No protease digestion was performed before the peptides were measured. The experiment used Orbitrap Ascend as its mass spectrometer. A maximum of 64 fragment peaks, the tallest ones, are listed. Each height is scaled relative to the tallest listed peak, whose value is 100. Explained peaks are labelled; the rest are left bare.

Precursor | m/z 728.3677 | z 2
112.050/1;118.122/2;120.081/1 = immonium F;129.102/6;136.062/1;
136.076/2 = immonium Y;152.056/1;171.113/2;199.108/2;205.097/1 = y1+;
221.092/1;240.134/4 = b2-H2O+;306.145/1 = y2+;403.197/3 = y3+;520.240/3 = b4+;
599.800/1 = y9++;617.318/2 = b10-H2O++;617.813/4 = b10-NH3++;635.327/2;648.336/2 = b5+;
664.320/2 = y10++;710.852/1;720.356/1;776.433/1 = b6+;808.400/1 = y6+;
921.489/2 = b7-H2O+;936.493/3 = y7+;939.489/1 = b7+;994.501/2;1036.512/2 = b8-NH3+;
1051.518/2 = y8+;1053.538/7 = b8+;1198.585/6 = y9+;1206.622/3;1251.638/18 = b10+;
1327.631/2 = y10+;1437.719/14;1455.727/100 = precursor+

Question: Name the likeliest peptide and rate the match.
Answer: KEFDKKYNPTW
Probability: 99%

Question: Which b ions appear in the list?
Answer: b4, b5, b6, b7, b8 and b10.

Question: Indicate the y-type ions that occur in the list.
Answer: y1, y2, y3, y6, y7, y8, y9 and y10.

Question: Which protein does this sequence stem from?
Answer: Dynein light chain 1, cytoplasmic (DYNLL1, P63167), residues 44 to 54 (other genes whose proteins hold it: 1).